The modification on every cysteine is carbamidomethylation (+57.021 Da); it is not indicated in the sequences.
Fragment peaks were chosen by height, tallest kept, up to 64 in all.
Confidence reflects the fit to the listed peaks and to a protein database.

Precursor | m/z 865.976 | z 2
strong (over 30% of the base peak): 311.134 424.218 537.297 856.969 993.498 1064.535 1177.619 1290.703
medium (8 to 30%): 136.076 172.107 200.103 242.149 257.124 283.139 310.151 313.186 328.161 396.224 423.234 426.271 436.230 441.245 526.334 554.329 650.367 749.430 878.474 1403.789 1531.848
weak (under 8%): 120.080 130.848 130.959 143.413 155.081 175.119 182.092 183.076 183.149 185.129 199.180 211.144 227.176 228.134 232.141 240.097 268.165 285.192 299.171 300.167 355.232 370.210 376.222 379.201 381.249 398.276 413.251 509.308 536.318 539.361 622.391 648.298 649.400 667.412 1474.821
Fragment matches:
* 120.080 = immonium F
* 172.107 = a2
* 175.119 = y1
* 182.092 = b2-H2O
* 183.076 = b2-NH3
* 185.129 = AL internal
* 199.180 = LL-CO internal
* 200.103 = b2
* 227.176 = LL internal
* 232.141 = y2
* 240.097 = b3-NH3
* 242.149 = GAL internal
* 257.124 = b3
* 300.167 = a4
* 310.151 = b4-H2O
* 311.134 = b4-NH3
* 313.186 = AGAL internal
* 328.161 = b4
* 355.232 = GALL internal
* 413.251 = a5
* 423.234 = b5-H2O
* 424.218 = b5-NH3
* 436.230 = y4
* 441.245 = b5
* 526.334 = a6
* 536.318 = b6-H2O
* 537.297 = b6-NH3
* 554.329 = b6
* 649.400 = b7-H2O
* 650.367 = y6
* 667.412 = b7
* 749.430 = y7
* 856.969 = precursor-H2O^2
* 878.474 = y8
* 993.498 = y9
* 1064.535 = y10
* 1177.619 = y11
* 1290.703 = y12
* 1403.789 = y13
* 1474.821 = y14
* 1531.848 = y15
Possible identities: {"QAGALLIADEVLTGFGR": 0.99}
Mods: none | Calculated mass: 1729.9363 Da | Matched intensity: 84% | Backbone bonds with an ion: 13 of 16 | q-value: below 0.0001 | Residues whose order the peaks leave open: Q1-A2, L12-T13, G14-F15

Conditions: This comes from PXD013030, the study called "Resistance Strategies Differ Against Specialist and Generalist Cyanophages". The sample: organism: Synechococcus; treatment: cyanophage infection. Enzyme used for proteolysis: trypsin. These are HCD spectra acquired on Q Exactive.